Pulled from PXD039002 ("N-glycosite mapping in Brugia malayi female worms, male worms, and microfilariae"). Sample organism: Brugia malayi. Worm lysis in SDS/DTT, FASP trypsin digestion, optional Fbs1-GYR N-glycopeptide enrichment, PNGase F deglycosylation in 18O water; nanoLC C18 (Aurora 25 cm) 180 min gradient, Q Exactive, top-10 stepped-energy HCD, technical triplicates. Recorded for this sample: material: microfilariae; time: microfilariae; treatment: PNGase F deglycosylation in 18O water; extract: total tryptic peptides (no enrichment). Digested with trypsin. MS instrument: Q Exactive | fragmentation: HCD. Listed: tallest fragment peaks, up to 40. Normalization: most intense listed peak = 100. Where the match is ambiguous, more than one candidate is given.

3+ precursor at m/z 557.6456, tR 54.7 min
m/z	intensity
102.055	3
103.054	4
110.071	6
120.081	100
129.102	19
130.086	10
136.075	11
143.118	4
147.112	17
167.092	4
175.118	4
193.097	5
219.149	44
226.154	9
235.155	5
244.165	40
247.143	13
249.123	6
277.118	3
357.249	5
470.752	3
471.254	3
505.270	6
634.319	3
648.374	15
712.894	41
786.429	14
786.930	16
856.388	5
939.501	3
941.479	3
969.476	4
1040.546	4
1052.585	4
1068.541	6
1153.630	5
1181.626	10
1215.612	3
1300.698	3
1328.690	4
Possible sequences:
#1 VFEGNRPTNSIVLPK	almost certain, 99%
Modified residues: none
Precursor mass error: -0.1 ppm
Bond coverage: 7 of 14
Source protein: Glucose-6-phosphate isomerase (bma-gpi-1, A0A0I9NC48)
Organism: Brugia malayi
Measured neutral mass: 1669.915 Da
Stretches of unproven order: G4-I11
Interpreted peaks: E immonium = 102.055; F immonium = 120.081; y1-H2O = 129.102; y1-NH3 = 130.086; y1 = 147.112; a2 = 219.149; y2-H2O = 226.154; y2 = 244.165; b2 = 247.143; FE-CO internal = 249.123; FE internal = 277.118; y3 = 357.249; y12++ = 648.374; y13++ = 712.894; y14++ = 786.429; y14++ isotope = 786.930; b11 = 1215.612